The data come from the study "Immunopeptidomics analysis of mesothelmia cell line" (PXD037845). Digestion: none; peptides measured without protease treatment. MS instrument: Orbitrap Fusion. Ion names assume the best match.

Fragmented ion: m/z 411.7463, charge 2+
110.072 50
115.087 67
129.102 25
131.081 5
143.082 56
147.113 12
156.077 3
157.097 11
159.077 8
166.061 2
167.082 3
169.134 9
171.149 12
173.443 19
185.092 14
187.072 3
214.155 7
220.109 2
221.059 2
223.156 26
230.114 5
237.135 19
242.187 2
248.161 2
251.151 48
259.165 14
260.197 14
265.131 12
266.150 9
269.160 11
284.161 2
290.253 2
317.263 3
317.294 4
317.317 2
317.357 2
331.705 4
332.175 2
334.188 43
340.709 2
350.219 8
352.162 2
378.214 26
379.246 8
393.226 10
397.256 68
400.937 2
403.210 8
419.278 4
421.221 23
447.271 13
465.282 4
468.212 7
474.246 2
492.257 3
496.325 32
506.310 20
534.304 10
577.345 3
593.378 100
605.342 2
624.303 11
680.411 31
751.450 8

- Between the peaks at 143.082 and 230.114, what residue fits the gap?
  Gap: 87.032 | Match: serine (S) | Residue mass: 87.032

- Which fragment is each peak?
  593.378 = y5; 397.256 = y3; 115.087 = a2; 143.082 = b2; 110.072 = Imm-H; 251.151 = int HL; 334.188 = int PVH; 496.325 = y4; 680.411 = y6; 223.156 = int HL-CO; 129.102 = y1-H2O; 421.221 = int SPVH; 237.135 = int VH; 185.092 = int SP; 260.197 = y2; 447.271 = int PVHL; 147.113 = y1; 157.097 = int SP-CO; 266.150 = int SPV-H2O; 751.450 = y7; 350.219 = int VHL; 379.246 = y3-H2O; 159.077 = int AS; 230.114 = b3; 131.081 = int AS-CO; 331.705 = y6-H2O^2; 167.082 = int SP-H2O; 242.187 = y2-H2O; 284.161 = int SPV; 340.709 = y6^2

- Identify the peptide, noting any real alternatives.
  AASPVHLK
Conf.: high
Could also be: none

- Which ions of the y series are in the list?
  y1, y2, y3, y4, y5, y6 and y7.

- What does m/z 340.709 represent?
  Identity of m/z 340.709: y6^2 - the last 6 residues (SPVHLK), charge 2+.

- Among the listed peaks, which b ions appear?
  b2 and b3.

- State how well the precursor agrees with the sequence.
  Calculated m/z: 411.7452; error: +2.6 ppm.